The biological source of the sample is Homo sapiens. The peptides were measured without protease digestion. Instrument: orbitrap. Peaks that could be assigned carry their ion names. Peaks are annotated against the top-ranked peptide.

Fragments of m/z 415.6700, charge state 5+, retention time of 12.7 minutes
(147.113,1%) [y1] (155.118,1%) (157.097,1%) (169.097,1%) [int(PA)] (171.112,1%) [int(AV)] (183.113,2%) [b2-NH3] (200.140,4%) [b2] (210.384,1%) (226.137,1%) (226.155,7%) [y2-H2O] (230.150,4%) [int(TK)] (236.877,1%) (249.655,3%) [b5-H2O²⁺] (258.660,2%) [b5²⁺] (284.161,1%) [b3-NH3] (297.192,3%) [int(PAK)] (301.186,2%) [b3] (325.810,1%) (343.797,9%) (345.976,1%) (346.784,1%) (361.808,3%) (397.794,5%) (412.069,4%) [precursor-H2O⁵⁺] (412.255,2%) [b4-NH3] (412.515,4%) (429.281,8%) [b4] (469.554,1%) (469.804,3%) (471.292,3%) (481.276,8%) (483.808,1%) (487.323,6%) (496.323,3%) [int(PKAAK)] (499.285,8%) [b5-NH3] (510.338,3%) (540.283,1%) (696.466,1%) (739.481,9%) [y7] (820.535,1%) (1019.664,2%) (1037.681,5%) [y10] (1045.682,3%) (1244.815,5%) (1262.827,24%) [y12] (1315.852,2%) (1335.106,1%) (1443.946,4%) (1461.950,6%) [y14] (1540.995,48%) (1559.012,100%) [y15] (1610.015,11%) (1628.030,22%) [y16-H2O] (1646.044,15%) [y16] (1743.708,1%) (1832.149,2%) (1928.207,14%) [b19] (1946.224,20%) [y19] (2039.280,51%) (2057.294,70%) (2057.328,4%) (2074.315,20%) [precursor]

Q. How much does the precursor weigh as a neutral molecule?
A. From (m/z − 1.00728) × 5 we get 2073.314 Da.

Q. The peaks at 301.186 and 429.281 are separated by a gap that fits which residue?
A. With a residue mass of 128.095, lysine (K) matches the gap of 128.095.

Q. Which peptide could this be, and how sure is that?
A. KATKSPAKPKAVKPKAAKPK
Probability: 0.99

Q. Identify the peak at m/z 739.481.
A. The ion at m/z 739.481 is y7, corresponding to the last 7 residues (PKAAKPK), charge 1+.